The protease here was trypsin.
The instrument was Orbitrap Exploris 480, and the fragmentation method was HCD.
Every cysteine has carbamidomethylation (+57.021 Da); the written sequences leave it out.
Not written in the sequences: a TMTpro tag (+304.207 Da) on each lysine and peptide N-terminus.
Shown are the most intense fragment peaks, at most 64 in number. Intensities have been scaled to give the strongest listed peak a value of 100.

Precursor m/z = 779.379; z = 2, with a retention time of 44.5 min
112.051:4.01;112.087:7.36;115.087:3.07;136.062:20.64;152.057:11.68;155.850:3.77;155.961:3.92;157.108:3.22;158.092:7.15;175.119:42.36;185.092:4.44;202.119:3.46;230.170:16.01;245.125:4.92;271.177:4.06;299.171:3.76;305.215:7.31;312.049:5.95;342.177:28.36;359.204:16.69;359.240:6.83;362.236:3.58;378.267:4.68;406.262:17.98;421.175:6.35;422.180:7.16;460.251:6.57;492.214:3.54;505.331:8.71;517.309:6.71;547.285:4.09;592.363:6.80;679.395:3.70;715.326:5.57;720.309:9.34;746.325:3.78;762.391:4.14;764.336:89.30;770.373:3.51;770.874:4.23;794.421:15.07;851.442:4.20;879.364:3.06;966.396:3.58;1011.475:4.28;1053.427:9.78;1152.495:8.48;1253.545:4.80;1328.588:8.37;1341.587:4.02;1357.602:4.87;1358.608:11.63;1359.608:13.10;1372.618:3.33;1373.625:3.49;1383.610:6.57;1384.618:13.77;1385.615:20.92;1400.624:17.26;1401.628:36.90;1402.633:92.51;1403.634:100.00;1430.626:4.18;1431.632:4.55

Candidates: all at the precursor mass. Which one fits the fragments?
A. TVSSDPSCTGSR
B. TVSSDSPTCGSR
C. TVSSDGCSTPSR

Option C. Ion matches (b and y): 11 for A, 11 for B and 16 for C.

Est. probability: 0.99
Fragment matches: 112.087 is immonium R-NH3; 157.108 is y1-H2O; 158.092 is y1-NH3; 175.119 is y1; 245.125 is y2-NH3; 305.215 is intact tag; 342.177 is y3-NH3; 359.204 is y3; 378.267 is a1; 406.262 is b1; 460.251 is y4; 505.331 is b2; 547.285 is y5; 592.363 is b3; 679.395 is b4; 746.325 is y7-H2O; 764.336 is y7; 770.373 is precursor-H2O++; 770.874 is precursor-H2O++ isotope; 794.421 is b5; 851.442 is b6; 879.364 is y8; 966.396 is y9; 1011.475 is b7; 1053.427 is y10; 1152.495 is y11